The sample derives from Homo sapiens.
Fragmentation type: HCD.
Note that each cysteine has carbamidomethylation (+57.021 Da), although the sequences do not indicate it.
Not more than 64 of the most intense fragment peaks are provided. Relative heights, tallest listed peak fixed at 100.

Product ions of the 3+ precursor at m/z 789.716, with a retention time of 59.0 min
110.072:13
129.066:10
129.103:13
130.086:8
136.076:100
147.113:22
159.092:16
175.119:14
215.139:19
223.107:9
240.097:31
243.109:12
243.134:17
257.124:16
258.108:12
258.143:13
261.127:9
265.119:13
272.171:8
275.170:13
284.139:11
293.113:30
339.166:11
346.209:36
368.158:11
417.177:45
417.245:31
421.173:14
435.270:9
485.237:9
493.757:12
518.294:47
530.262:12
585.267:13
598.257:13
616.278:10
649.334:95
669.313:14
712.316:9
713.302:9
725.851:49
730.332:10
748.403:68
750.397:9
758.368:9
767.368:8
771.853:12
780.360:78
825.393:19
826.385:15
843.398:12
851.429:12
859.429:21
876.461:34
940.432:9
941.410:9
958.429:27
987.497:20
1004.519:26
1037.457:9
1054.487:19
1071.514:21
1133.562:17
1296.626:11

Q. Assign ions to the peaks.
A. 147.113 [y1 +K] | 275.170 [y2 +Q] | 346.209 [y3 +A] | 417.245 [y4 +A] | 518.294 [y5 +T] | 649.334 [y6 +M] | 748.403 [y7 +V] | 876.461 [y8 +Q] | 1004.519 [y9 +Q] | 1133.562 [y10 +E] | 1296.626 [y11 +Y] | 243.134 [b2 +EL] | 616.278 [b5 +MNQ] | 843.398 [b7 +NL] | 958.429 [b8 +D] | 1071.514 [b9 +I] | 129.103 [y1-H2O] | 130.086 [y1-NH3] | 258.143 [y2-NH3] | 859.429 [y8-NH3] | 987.497 [y9-NH3] | 493.757 [y9-H2O++] | 825.393 [b7-H2O] | 826.385 [b7-NH3] | 941.410 [b8-NH3] | 1054.487 [b9-NH3] | 215.139 [a2] | 240.097 [int. EQ-H2O] | 243.109 [int. NQ] | 257.124 [int. QQ] | 258.108 [int. EQ] | 265.119 [int. YE-CO] | 293.113 [int. YE] | 421.173 [int. YEQ] | 485.237 [int. EQQV] | 136.076 [imm(Y)]

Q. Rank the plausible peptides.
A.
1. ELMNQNLDIYEQQVMTAAQK (99%)

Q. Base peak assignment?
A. For m/z 136.076, the assignment is imm(Y): the immonium ion of tyrosine.